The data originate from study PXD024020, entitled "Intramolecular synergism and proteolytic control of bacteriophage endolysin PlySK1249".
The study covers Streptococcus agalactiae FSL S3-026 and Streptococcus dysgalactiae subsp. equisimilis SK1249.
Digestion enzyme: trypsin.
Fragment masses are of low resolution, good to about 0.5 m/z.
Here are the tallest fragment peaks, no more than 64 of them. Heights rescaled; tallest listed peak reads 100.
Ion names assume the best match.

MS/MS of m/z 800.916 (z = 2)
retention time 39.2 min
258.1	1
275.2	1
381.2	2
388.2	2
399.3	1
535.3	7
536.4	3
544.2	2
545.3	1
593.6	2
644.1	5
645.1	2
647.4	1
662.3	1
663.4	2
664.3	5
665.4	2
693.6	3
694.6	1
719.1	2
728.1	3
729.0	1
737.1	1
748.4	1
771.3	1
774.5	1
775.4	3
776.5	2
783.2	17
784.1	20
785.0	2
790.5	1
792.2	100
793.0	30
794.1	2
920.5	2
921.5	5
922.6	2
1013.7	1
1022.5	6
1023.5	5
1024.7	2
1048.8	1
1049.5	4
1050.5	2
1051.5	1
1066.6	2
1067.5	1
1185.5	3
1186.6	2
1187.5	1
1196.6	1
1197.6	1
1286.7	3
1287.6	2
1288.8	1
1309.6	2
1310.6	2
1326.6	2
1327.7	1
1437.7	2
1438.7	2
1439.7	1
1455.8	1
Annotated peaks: 275.2 [y2 +QK], 535.3 [y4 +FI], 664.3 [y5 +E], 921.5 [y7 +KE], 1022.5 [y8 +T], 1286.7 [y10 +TY], 693.6 [y11^2 +V], 1066.6 [b9], 1326.6 [b11 +FI], 775.4 [y6-H2O], 663.4 [b6-NH3], 1049.5 [b9-NH3], 792.2 [precursor-H2O^2], 536.4 [y4+i], 665.4 [y5+i], 922.6 [y7+i], 1050.5 [b9-NH3+i], 1067.5 [b9+i], 1287.6 [y10+i], 1327.7 [b11+i]
Match: QSVTYTKEEFIQK, 99%
Modifications: none
Calculated mass: 1599.8144 Da
Share of listed intensity explained: 53%
Bond coverage: 7 of 12
Protein match: Glucosaminidase domain-containing protein (lytG, R4Z8D7)
Protein's organism: Streptococcus agalactiae
Measured neutral mass: 1599.817 Da
Residues the ladder does not order: Q1-S2, T4-Y5, K7-E8, F10-I11, Q12-K13